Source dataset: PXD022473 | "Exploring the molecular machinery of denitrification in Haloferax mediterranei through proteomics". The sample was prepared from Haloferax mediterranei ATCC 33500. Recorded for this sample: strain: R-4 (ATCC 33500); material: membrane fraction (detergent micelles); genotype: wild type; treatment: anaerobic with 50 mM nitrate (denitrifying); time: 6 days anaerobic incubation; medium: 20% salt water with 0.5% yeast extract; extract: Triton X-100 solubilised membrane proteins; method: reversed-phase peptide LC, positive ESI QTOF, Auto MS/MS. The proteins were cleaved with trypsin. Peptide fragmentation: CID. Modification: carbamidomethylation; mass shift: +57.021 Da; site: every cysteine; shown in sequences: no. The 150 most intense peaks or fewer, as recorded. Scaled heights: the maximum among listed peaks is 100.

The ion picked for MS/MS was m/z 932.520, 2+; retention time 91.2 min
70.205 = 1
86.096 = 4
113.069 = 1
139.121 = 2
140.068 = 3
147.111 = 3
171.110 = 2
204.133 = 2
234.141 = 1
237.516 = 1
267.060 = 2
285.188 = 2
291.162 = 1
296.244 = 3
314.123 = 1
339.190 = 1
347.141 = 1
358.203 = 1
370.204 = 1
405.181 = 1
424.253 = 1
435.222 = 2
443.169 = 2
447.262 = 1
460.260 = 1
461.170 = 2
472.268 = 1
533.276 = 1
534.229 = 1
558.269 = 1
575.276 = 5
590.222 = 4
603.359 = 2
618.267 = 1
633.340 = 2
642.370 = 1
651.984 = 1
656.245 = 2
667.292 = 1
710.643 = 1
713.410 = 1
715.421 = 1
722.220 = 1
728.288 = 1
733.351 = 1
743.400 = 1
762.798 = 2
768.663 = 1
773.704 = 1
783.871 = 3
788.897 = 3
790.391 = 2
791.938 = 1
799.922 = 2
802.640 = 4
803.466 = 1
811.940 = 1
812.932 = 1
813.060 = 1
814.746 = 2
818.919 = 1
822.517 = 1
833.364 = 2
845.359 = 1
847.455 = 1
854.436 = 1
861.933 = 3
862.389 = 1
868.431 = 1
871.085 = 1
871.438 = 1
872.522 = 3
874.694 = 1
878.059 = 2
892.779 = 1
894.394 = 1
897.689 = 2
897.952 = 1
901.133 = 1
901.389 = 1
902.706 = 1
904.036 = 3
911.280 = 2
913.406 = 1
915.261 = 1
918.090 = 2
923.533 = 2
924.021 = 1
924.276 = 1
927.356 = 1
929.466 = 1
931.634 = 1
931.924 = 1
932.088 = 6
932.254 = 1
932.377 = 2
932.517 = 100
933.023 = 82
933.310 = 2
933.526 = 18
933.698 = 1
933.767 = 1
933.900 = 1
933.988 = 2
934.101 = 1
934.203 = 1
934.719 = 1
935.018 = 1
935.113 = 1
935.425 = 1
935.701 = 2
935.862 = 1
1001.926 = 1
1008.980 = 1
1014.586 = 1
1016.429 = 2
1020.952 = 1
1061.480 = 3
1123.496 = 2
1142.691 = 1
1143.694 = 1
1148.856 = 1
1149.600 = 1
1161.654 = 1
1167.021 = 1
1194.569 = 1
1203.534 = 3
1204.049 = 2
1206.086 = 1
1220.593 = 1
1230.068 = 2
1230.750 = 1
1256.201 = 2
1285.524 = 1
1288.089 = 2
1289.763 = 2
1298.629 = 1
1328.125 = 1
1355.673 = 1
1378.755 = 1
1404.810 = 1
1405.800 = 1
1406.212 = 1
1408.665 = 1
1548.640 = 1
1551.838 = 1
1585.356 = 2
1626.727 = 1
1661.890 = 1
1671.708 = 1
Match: IGAAFDFGTLRPILTSGK, probability 0.99
Molecular formula: C86H138N22O24; Theoretical neutral mass: 1863.0254 Da; Intensity explained: 7%; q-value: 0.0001; Taxon: Haloferax mediterranei
What each peak is: b6 (575.276); immonium L/I (86.096); y1 (147.111); b2 (171.110); y12 (1289.763); y2 (204.133); b9-H2O (862.389); b5 (460.260); y16++ (847.455); y7 (715.421); y3 (291.162); y15++ (811.940); y14 (1551.838); p-NH3++ (924.021); y11 iso1 (1143.694); y11 (1142.691); b11 (1149.600)